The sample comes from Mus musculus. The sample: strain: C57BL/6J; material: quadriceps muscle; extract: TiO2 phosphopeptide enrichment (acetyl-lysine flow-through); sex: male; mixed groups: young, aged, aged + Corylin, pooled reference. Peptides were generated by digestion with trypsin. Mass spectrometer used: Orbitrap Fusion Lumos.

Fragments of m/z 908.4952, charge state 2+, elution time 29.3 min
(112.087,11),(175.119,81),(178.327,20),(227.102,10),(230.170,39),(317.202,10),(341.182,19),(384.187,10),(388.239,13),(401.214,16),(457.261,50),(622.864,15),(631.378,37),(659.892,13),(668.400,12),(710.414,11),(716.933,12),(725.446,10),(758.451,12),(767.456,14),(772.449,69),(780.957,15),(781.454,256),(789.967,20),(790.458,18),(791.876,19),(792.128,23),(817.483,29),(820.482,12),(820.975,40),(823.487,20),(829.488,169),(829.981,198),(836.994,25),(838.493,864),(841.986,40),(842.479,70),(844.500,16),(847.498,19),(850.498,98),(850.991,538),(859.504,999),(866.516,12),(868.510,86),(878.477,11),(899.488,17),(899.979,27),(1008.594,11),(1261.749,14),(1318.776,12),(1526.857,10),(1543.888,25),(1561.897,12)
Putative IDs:
- (+229.16)-SAS(+79.97)PRRPGLLAPER, probability 99%
Molecular formula: C72[13C]4H132N24[15N]O24P
Calculated mass: 1814.9719 Da
Precursor error: +2.2 ppm
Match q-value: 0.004
Precursor neutral mass: 1814.976 Da
Order taken from the database: P4-R5, R6-A11, P12-E13
Matched peaks: 175.119 is y1; 401.214 is y3; 1008.594 is y9; 1261.749 is y11; 631.378 is y11++; 317.202 is b1; 388.239 is b2; 384.187 is y3-NH3; 622.864 is y11-NH3++; 457.261 is b3-H3PO4; 710.414 is b5-H3PO4; 866.516 is b6-H3PO4; 1543.888 is b13-H3PO4; 772.449 is b13-H3PO4++; 859.504 is precursor-H3PO4++; 899.488 is precursor-H2O++; 899.979 is precursor-NH3++; 112.087 is immonium R-NH3; 230.170 is tag ion